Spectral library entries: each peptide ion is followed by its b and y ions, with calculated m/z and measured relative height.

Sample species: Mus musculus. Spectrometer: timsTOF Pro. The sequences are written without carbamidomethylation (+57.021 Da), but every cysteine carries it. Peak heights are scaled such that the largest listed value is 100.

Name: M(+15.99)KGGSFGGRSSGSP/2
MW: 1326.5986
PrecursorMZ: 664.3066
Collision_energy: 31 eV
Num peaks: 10
333.159 100 b3
477.213 38 b5
624.281 56 b6
647.311 77 y7
704.332 63 y8
851.401 42 y9
938.433 45 y10
981.457 12 b10
1052.476 59 y12
1068.489 55 b11

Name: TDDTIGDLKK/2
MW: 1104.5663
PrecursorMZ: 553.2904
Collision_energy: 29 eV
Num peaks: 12
332.109 40 b3
433.157 58 b4
503.319 50 y4
546.241 52 b5
560.340 100 y5
603.262 41 b6
673.424 49 y6
718.289 66 b7
774.472 34 y7
831.373 48 b8
889.499 35 y8
1004.526 21 y9

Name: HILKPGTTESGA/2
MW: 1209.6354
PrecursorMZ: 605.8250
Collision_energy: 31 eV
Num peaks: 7
364.234 12 b3
492.329 54 b4
719.321 80 y8
747.451 28 b7
960.500 64 y10
977.541 28 b9
1073.584 100 y11

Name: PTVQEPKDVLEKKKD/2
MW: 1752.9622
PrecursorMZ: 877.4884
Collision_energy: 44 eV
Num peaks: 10
298.176 69 b3
390.235 84 y3
426.235 75 b4
518.330 100 y4
555.277 46 b5
647.372 60 y5
760.456 62 y6
859.525 56 y7
895.452 21 b8
994.520 44 b9

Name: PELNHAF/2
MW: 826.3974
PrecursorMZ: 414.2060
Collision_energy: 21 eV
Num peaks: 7
374.182 64 y3
454.230 100 b4
488.225 40 y4
591.289 57 b5
601.309 44 y5
662.326 48 b6
730.352 78 y6

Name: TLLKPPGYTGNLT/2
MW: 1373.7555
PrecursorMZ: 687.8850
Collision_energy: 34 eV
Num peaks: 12
328.223 82 b3
404.214 100 y4
456.318 64 b4
650.424 51 b6
707.445 65 b7
725.346 66 y7
822.399 56 y8
870.508 61 b8
919.452 58 y9
971.556 91 b9
1028.578 34 b10
1047.547 72 y10

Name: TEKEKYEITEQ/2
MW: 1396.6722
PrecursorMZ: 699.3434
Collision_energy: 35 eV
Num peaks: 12
359.193 24 b3
377.167 76 y3
488.235 37 b4
490.251 16 y4
616.330 52 b5
619.293 21 y5
779.393 41 b6
782.357 23 y6
908.436 100 b7
910.452 5 y7
1021.520 37 b8
1039.494 44 y8

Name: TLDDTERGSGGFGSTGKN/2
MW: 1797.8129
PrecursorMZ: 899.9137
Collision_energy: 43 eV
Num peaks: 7
318.177 41 y3
419.225 27 y4
710.347 23 y7
824.390 100 y9
975.438 19 b9
1032.459 24 b10
1089.481 92 b11

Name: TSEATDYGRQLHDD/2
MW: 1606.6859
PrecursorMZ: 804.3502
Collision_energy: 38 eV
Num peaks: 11
318.130 32 b3
386.131 75 y3
389.167 32 b4
499.215 72 y4
605.241 35 b6
627.273 38 y5
768.305 63 b7
783.374 100 y6
840.396 88 y7
981.427 19 b9
1003.459 84 y8

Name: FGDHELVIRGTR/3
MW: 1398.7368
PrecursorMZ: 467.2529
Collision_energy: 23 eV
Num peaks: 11
407.767 37 y7^2
457.183 17 b4
472.288 69 y8^2
534.285 28 b9^2
540.817 99 y9^2
586.226 18 b5
598.331 54 y10^2
626.841 100 y11^2
699.310 33 b6
798.378 19 b7
814.526 26 y7

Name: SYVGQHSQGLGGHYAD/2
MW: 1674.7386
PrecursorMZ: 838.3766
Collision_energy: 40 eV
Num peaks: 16
350.171 50 b3
368.145 44 y3
407.193 58 b4
505.204 44 y4
535.251 40 b5
562.226 42 y5
619.247 52 y6
672.310 100 b6
732.331 7 y7
759.342 26 b7
789.353 24 y8
887.401 6 b8
917.411 30 y9
944.422 17 b9
1004.443 33 y10
1057.506 26 b10

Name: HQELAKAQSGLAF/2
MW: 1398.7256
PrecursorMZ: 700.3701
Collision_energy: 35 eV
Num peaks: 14
350.207 35 y3
395.167 54 b3
494.261 55 y5
508.251 67 b4
579.289 100 b5
622.320 84 y6
707.383 58 b6
778.421 66 b7
821.452 60 y8
892.489 36 y9
906.479 27 b8
993.511 36 b9
1005.573 45 y10
1050.533 29 b10